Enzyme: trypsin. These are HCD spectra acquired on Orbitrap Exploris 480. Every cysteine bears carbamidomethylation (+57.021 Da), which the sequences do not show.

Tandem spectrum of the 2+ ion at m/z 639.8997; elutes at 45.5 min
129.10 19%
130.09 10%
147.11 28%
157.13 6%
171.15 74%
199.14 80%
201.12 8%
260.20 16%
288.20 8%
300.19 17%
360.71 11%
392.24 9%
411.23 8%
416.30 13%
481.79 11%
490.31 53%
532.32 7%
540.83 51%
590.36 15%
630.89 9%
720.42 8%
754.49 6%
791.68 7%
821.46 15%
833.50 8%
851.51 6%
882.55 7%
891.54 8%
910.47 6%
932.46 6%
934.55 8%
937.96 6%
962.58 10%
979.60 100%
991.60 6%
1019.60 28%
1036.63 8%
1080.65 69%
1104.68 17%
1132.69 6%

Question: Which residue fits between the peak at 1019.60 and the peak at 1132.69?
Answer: The gap comes to 113.09. The residue that fits is leucine or isoleucine (L/I), residue mass 113.08.

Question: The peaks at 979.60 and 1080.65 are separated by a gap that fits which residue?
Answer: The observed gap, 101.05, agrees with the residue mass of threonine (T), 101.05.

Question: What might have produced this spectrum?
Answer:
  VVTPQRPIQIK (almost certain, 99%)

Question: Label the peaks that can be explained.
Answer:
* 129.10 = y1-H2O
* 130.09 = y1-NH3
* 147.11 = y1
* 171.15 = a2
* 199.14 = b2
* 201.12 = internal VT
* 260.20 = y2
* 300.19 = b3
* 481.79 = y8-NH3^2+
* 490.31 = y8^2+
* 532.32 = y9-NH3^2+
* 540.83 = y9^2+
* 590.36 = y10^2+
* 630.89 = precursor-H2O^2+
* 720.42 = internal PQRPIQ
* 754.49 = y6
* 882.55 = y7
* 891.54 = b8
* 962.58 = y8-NH3
* 979.60 = y8
* 991.60 = a9
* 1019.60 = b9
* 1080.65 = y9
* 1104.68 = a10
* 1132.69 = b10

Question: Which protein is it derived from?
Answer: Zinc finger protein Xfin-like (LOC113504581, A0A7E5WRG6), residues 284 to 294.

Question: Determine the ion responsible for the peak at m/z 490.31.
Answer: For m/z 490.31, the assignment is y8^2+: the last 8 residues (PQRPIQIK), charge 2+.